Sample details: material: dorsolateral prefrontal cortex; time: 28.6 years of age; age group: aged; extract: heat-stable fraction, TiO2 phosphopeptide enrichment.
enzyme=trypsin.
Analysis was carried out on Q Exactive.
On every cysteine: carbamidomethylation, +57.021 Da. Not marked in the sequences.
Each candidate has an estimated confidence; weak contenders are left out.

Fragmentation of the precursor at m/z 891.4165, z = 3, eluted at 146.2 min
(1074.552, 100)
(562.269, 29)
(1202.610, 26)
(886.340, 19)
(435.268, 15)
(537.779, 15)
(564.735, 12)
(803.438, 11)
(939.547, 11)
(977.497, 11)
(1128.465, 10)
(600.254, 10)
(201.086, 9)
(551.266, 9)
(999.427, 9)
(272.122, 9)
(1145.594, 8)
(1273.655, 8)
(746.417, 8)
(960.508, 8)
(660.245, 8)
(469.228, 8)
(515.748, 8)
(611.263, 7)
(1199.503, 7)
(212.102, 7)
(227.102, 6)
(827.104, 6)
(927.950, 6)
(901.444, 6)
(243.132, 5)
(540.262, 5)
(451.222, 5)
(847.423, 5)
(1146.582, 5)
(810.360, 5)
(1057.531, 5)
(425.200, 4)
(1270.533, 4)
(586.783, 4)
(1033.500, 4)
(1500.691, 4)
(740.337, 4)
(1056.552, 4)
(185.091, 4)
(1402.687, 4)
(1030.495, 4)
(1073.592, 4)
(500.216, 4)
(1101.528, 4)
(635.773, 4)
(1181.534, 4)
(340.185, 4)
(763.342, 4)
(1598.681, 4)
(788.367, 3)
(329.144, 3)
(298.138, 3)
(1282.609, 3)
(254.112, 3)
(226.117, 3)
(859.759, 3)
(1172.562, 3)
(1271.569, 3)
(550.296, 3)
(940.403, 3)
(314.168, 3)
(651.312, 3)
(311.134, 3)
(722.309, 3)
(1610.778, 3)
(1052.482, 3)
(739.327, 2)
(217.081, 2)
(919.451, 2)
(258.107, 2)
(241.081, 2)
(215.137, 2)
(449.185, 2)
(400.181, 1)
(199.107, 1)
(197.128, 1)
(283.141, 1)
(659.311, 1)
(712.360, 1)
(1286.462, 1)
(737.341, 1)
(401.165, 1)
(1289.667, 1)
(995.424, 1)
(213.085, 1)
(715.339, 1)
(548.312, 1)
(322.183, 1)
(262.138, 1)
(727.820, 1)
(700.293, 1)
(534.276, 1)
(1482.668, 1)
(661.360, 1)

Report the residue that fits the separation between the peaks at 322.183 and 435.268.
Here the gap is 113.085, a match for leucine or isoleucine (L/I) with its residue mass of 113.084.

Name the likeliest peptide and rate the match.
HQNS[+79.9663]LPELEAAEAGAPSSGPVDLFR
Estimated confidence: 0.99
Also possible: none close

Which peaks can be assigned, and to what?
1074.552,y_10
562.269,b_5-H3PO4
1202.610,y_12
886.340,b_7
435.268,y_3
537.779,y_10 2+
564.735,b_9 2+
803.438,y_7
977.497,y_9
1128.465,b_9
600.254,b_10 2+
201.086,internal EA
551.266,b_10-H3PO4 2+
999.427,b_8
272.122,internal EAA
1145.594,y_11
1273.655,y_13
746.417,y_6
660.245,b_5
469.228,internal PELE
515.748,b_9-H3PO4 2+
1199.503,b_10
227.102,internal PE
901.444,b_8-H3PO4
243.132,internal EL
540.262,internal PELEA
451.222,b_8-H3PO4 2+
1057.531,y_10-NH3
1270.533,b_11
586.783,b_11-H3PO4 2+
1500.691,b_15-H3PO4
1056.552,y_10-H2O
185.091,internal PS
1402.687,y_14
1030.495,b_9-H3PO4
500.216,b_8 2+
1101.528,b_10-H3PO4
635.773,b_11 2+
340.185,internal LPE
1598.681,b_15
788.367,b_7-H3PO4
329.144,internal AEAG
254.112,internal EAA-H2O
226.117,internal GAP
1172.562,b_11-H3PO4
550.296,y_4
314.168,internal LEA
651.312,b_12-H3PO4 2+
258.107,internal EAG
215.137,internal EL-CO
449.185,b_4-H3PO4
199.107,internal PE-CO
197.128,internal PV
401.165,internal EAAE
715.339,b_14-H3PO4 2+
322.183,y_2
700.293,b_12 2+

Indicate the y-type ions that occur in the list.
y2, y3, y4, y6, y7, y9, y10, y11, y12, y13 and y14.

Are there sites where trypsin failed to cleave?
Zero.

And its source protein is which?
Leukocyte receptor cluster member 1 (LENG1, F6Y308, Macaca mulatta), residues 56 to 80 (not unique: other genes encoding it, 1).